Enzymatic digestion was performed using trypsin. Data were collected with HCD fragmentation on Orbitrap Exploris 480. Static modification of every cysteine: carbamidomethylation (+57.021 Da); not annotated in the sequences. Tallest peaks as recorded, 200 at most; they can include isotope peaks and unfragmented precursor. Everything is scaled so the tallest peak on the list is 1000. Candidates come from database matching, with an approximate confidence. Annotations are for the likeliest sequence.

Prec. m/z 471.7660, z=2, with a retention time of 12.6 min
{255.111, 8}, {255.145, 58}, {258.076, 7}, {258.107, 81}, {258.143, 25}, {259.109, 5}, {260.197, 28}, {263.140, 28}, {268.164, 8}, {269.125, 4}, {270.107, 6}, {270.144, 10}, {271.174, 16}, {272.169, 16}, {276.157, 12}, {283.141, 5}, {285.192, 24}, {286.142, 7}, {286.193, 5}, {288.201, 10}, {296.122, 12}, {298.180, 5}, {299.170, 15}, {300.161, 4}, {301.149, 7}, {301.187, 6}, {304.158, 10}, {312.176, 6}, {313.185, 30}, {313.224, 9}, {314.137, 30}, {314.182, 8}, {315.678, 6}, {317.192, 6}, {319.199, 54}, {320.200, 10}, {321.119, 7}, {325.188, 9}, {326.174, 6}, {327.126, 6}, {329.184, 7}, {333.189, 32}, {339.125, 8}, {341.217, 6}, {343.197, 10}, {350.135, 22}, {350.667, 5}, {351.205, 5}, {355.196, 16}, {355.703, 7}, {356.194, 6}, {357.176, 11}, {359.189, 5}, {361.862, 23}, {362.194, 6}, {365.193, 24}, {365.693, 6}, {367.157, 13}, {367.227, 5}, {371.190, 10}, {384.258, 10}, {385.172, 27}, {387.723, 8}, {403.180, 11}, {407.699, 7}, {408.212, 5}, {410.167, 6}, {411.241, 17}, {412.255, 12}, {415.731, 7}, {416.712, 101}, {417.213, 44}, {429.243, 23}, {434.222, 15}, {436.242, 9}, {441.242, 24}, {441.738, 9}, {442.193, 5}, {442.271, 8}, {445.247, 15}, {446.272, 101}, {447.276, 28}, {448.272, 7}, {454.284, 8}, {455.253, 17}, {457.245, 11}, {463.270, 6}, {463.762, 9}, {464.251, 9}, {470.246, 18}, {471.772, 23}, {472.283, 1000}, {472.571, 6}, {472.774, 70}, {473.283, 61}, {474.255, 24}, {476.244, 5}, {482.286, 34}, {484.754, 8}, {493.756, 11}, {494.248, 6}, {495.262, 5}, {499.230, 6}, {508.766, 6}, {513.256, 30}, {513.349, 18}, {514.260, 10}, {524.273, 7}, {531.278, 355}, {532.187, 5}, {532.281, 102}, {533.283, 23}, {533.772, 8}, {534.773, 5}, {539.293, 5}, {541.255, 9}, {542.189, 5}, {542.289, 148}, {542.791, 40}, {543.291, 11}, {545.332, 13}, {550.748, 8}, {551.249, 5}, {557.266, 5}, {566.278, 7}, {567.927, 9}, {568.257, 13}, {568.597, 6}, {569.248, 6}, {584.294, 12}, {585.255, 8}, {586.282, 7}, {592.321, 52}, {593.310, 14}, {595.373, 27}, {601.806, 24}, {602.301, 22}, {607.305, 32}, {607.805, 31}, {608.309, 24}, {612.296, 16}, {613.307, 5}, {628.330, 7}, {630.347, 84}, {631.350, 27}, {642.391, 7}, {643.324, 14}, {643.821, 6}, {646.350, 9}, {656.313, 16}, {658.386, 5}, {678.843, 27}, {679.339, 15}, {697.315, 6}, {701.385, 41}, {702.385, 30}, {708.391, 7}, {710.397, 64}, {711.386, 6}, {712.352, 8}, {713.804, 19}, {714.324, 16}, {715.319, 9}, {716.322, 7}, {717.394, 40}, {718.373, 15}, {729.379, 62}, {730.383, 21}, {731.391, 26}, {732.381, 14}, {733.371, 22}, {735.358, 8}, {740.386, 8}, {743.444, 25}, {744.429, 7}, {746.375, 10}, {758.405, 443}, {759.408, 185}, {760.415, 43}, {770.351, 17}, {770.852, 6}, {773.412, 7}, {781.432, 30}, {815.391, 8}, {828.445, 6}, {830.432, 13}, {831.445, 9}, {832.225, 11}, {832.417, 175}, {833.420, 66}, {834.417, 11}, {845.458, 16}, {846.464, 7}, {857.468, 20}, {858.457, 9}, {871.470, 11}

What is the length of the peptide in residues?
Length: 10 residues.

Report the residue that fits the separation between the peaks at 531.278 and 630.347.
The distance between the peaks is 99.069, which fits the residue mass of valine (V), 99.068.

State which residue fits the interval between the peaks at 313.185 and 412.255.
Peak-to-peak difference 99.070; matches valine (V), residue mass 99.068.

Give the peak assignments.
319.199 y(3) +TAK, 434.222 y(4) +D, 531.278 y(5) +P, 630.347 y(6) +V, 315.678 y(6)²⁺, 701.385 y(7) +A, 758.405 y(8) +G, 436.242 y(9)²⁺ +L, 313.185 b(4), 412.255 b(5) +V, 301.187 y(3)-H2O, 740.386 y(8)-H2O, 371.190 y(8)-NH3²⁺, 285.192 a(4), 384.258 a(5), 268.164 internal-AVP, 296.122 internal-PDT-H2O, 314.137 internal-PDT, 325.188 internal-GAVP, 341.217 internal-LGAV, 385.172 internal-PDTA, 286.193 a(4)+i, 320.200 y(3)+i, 532.281 y(5)+i, 533.283 y(5)+2i, 631.350 y(6)+i, 702.385 y(7)+i, 759.408 y(8)+i, 760.415 y(8)+2i

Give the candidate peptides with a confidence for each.
ALGAVPDTAK
Probability: 99%
Probable co-eluting peptide: YADLAVHR (2+), giving 312.176 y(2), 350.135 b(3), 482.286 y(4), 710.397 y(6), 781.432 y(7)